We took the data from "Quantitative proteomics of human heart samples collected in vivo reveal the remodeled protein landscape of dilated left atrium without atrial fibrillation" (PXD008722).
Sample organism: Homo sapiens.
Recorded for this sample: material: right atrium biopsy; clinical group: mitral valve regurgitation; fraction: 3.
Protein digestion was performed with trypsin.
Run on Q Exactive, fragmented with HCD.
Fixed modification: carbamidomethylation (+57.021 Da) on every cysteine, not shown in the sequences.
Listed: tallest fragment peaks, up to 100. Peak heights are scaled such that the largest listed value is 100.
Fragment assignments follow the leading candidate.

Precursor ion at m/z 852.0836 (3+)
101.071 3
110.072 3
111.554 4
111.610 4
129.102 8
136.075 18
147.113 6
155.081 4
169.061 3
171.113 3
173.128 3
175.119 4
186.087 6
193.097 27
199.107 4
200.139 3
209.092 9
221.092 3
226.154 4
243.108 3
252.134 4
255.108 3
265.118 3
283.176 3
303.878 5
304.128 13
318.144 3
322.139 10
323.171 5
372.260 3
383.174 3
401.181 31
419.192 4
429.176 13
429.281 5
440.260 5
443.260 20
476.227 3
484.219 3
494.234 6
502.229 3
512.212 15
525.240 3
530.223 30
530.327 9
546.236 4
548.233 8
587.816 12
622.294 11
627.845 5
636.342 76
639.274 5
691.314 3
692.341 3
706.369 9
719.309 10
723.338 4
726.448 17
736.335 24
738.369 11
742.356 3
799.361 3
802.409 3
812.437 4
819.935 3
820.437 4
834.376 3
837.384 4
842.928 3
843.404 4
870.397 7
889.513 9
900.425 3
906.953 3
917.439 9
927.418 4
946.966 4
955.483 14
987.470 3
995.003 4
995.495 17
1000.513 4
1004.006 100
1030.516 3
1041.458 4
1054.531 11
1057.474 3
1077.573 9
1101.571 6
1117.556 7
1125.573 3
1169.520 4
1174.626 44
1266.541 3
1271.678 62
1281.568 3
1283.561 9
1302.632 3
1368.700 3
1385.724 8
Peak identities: y20++ = 1004.006, y12++ = 636.342, y12 = 1271.678, y11 = 1174.626, b5-H2O = 530.223, internal GY-CO = 193.097, Imm-Y = 136.075, y7 = 726.448, y20-NH3++ = 995.495, y19++ = 955.483, b4-H2O = 429.176, internal GYT-H2O = 304.128, y11++ = 587.816, y21++ = 1054.531, internal GYT = 322.139, y5 = 530.327, b2-H2O = 209.092, b13 = 1283.561, y10 = 1077.573, y8 = 889.513, b5 = 548.233, y1-H2O = 129.102, y13 = 1385.724, b9 = 870.397, internal GAG = 186.087, y1 = 147.113, internal PPGAGN = 494.234, internal PPGA = 323.171, y4 = 429.281, internal PPGMY = 546.236, internal PK = 226.154, internal PPG = 252.134, b12 = 1169.520, b11 = 1041.458, internal PG = 155.081, internal PGYT = 419.192, b10 = 927.418, a2 = 199.107, y20-H2O++ = 995.003, y19-NH3++ = 946.966, y18++ = 906.953, internal PPGM = 383.174, internal NQ = 243.108, internal GY = 221.092, y13-NH3 = 1368.700, internal PGY = 318.144, b13-NH3 = 1266.541, y3 = 372.260, internal YT = 265.118, internal GPK = 283.176, Imm-Q = 101.071, internal PGAGNQ = 525.240, y16++ = 842.928, b8 = 799.361
Suggested sequence: EPGYTPPGAGNQNPPGMYPVTGPKK
Confidence: very strong
PTMs: none
Elemental formula: C114H172N30O35S
Theoretical neutral mass: 2553.2322 Da
Precursor mass error: -1.3 ppm
Intensity explained: 70%
Bond coverage: 18 of 24
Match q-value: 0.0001
From protein: Lipoma-preferred partner (LPP, Q93052)
Taxon: Homo sapiens
Neutral mass: 2553.229 Da